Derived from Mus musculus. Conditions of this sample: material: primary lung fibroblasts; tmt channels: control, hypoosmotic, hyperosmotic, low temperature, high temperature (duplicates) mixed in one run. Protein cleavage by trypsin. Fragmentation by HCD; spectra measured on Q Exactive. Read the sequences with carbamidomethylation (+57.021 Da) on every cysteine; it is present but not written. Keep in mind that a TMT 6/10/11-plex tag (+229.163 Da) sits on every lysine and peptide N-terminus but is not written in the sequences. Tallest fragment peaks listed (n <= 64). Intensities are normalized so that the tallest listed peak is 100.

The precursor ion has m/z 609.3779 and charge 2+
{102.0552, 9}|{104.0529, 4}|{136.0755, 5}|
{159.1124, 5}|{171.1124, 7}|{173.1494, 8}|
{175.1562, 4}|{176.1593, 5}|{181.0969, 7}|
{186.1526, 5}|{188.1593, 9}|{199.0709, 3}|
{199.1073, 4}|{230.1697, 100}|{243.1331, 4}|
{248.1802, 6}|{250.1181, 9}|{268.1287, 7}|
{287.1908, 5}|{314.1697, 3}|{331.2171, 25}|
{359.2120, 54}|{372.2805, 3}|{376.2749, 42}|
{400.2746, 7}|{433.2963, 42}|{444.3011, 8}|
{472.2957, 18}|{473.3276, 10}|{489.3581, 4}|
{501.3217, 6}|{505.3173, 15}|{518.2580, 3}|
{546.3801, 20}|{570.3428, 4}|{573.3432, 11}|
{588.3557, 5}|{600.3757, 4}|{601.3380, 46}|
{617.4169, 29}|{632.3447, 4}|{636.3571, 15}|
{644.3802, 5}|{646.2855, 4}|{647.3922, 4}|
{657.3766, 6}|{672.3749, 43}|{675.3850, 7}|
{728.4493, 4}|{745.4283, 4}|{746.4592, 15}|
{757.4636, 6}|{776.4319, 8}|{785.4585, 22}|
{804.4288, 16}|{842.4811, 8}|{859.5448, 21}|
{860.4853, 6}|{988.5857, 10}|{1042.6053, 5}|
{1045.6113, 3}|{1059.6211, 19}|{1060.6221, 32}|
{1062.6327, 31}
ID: EIEAIGK
Probability correct: 80%
Competing matches: ELEALGK, probability 20%
The sequence fits with Ile and with Leu.
Identified fragments, taking the likeliest candidate: 376.2749 y1 | 433.2963 y2 | 546.3801 y3 | 617.4169 y4 | 746.4592 y5 | 859.5448 y6 | 359.2120 b1 | 472.2957 b2 | 601.3380 b3 | 672.3749 b4 | 785.4585 b5 | 842.4811 b6 | 728.4493 y5-18 | 331.2171 a1 | 444.3011 a2 | 573.3432 a3 | 644.3802 a4 | 757.4636 a5 | 600.3757 prec-18^2 | 171.1124 internal-IG | 243.1331 internal-IE | 314.1697 internal-IEA | 102.0552 immonium E | 230.1697 whole tag
Probable second peptide in the scan: GLTSSEPTSVMEK, 3+, precursor 608.66. Ions: 400.2746 b2 | 501.3217 b3 | 505.3173 y2 | 588.3557 b4 | 636.3571 y3 | 675.3850 b5 | 804.4288 b6